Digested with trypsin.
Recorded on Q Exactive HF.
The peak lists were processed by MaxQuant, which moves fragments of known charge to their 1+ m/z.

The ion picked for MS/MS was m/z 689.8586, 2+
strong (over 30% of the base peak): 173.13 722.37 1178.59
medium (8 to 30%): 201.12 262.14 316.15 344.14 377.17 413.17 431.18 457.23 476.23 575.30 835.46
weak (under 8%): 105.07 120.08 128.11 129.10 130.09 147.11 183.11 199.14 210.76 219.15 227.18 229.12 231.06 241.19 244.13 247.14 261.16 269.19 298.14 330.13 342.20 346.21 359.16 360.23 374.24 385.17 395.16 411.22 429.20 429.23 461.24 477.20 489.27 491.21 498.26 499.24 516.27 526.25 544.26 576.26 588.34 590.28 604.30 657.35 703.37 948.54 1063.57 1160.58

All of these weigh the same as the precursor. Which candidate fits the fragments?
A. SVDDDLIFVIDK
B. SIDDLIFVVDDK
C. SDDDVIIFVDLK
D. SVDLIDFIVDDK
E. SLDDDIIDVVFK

B, SIDDLIFVVDDK. Count the b and y ions that match: 2 for A, 15 for B, 1 for C, 4 for D and 7 for E.

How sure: 99%
Marked peaks: 120.08: imm F; 129.10: y_1-H2O; 130.09: y_1-NH3; 147.11: y_1; 173.13: a_2; 183.11: b_2-H2O; 199.14: internal VV; 201.12: b_2; 219.15: internal FV-CO; 227.18: internal LI; 229.12: internal ID; 231.06: internal DD; 244.13: y_2-H2O; 247.14: internal FV; 261.16: internal IF; 262.14: y_2; 298.14: b_3-H2O; 316.15: b_3; 330.13: internal VDD; 342.20: internal DLI; 344.14: internal IDD; 346.21: internal FVV; 359.16: y_3-H2O; 360.23: internal IFV; 374.24: internal LIF; 377.17: y_3; 413.17: b_4-H2O; 429.20: internal VVDD; 431.18: b_4; 457.23: internal IDDL; 461.24: internal FVVD; 476.23: y_4; 489.27: internal DLIF; 516.27: a_5; 526.25: b_5-H2O; 544.26: b_5; 575.30: y_5; 657.35: b_6; 722.37: y_6; 835.46: y_7; 948.54: y_8; 1063.57: y_9; 1160.58: y_10-H2O; 1178.59: y_10